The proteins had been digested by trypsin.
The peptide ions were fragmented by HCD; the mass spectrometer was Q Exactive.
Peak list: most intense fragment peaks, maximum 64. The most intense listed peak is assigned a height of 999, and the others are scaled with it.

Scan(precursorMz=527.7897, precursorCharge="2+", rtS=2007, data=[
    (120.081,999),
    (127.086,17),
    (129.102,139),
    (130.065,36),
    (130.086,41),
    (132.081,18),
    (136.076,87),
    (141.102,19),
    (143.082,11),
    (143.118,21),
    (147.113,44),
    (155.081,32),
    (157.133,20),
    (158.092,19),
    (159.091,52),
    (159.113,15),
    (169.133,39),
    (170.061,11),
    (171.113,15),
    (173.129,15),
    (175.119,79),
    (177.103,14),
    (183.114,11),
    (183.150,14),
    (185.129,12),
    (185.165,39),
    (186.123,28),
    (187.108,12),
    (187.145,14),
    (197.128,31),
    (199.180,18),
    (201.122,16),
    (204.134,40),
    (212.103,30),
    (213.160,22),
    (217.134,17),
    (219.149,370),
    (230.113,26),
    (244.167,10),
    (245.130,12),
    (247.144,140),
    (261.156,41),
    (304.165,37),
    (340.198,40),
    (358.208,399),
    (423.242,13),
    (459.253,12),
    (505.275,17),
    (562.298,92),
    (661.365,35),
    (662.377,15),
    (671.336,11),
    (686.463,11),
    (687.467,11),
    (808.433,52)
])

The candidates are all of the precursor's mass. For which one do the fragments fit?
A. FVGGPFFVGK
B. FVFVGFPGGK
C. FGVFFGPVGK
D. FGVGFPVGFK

FVFVGFPGGK, labeled B. Matched ions (b and y): 5 for A, 9 for B, 3 for C and 2 for D.

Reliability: 99%
Interpreted peaks:
120.08 Imm-F
127.09 internal PG-CO
129.10 y1-H2O
130.09 y1-NH3
147.11 y1
155.08 internal PG
186.12 y2-H2O
187.11 y2-NH3
204.13 y2
212.10 internal PGG
217.13 internal FP-CO
219.15 a2
245.13 internal FP
247.14 b2
261.16 y3
304.17 internal FVG
340.20 y4-H2O
358.21 y4
505.28 y5
562.30 y6
661.37 y7
808.43 y8